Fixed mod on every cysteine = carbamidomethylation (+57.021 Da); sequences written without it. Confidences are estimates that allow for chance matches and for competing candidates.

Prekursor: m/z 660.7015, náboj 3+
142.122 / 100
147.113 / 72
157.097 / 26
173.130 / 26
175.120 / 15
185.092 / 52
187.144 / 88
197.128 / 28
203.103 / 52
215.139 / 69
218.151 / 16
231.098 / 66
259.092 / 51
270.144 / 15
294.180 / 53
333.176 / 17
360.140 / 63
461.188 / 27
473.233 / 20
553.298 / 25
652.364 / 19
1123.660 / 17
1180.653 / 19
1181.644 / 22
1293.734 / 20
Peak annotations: y(1) +K (147.113), y(2) +F (294.180), y(5) +GTT (553.298), y(6) +V (652.364), y(11) (1180.653), y(12) +L (1293.734), b(2) +IT (215.139), b(2)-H2O (197.128), a(2) (187.144), internal-VG (157.097), internal-TT-H2O (185.092), internal-TT (203.103), internal-TE (231.098), internal-EE (259.092), internal-TEE (360.140), internal-TTEE (461.188)
Best candidate: ITTEEILGTKEIVGTTFK
Assignment confidence: 90%
Elemental formula: C89H150N20O30 | Monoisotopic mass: 1979.0827 Da | Share of listed intensity explained: 75% | Bonds covered: 7 of 17

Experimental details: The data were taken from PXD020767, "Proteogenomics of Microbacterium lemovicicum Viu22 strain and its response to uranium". Species: Microbacterium sp. LEw-1055. Shotgun proteomics of the bacterium Microbacterium lemovicicum Viu22 exposed to 10 µM uranyl nitrate versus an untreated control, sampled at 30 min, 4 h and 24 h. Proteins were identified against a database derived from the strain's complete genome. Sample conditions: strain: Viu22. Digested with trypsin. The peptides were measured on Q Exactive HF.